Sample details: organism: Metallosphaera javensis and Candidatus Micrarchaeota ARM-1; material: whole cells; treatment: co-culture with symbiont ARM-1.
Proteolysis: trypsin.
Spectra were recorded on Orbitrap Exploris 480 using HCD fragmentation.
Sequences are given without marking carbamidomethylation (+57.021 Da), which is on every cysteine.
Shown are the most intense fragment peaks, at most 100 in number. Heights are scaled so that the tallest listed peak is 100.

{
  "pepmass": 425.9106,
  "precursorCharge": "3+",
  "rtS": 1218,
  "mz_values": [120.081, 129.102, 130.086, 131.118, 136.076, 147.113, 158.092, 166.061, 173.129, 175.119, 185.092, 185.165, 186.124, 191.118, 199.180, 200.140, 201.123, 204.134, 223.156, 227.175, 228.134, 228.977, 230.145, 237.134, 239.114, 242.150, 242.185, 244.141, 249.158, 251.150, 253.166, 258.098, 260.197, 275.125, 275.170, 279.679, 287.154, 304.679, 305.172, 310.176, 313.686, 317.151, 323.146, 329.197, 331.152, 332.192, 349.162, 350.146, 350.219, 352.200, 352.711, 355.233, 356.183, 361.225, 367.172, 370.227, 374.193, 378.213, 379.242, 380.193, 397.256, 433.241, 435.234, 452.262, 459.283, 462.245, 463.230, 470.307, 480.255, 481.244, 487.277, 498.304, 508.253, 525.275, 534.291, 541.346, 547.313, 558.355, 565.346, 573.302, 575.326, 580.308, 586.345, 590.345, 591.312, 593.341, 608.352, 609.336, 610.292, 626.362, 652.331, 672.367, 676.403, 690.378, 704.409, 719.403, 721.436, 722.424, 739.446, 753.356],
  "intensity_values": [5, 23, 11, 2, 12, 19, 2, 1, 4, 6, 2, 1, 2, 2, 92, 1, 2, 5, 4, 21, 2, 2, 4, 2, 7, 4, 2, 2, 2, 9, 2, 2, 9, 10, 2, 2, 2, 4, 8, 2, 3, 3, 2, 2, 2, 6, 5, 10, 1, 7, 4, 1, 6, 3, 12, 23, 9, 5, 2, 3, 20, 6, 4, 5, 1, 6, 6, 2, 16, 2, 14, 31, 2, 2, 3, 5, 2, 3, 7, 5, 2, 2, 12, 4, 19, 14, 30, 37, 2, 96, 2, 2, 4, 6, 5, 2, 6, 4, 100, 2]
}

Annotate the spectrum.
147.11  y(1) +K
204.13  y(2) +G
275.17  y(3) +A
332.19  y(4) +G
433.24  y(5) +T
534.29  y(6) +T
591.31  y(7) +G
690.38  y(8) +V
275.13  b(2) +HH
374.19  b(3) +V
487.28  b(4) +L
244.14  b(4)²⁺
586.35  b(5) +V
129.10  y(1)-H2O
130.09  y(1)-NH3
186.12  y(2)-H2O
573.30  y(7)-H2O
287.15  y(7)-H2O²⁺
672.37  y(8)-H2O
356.18  b(3)-H2O
459.28  a(4)
558.36  a(5)

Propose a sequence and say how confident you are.
HHVLVVGTTGAGK, 0.99

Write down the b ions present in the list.
b2, b3, b4 and b5.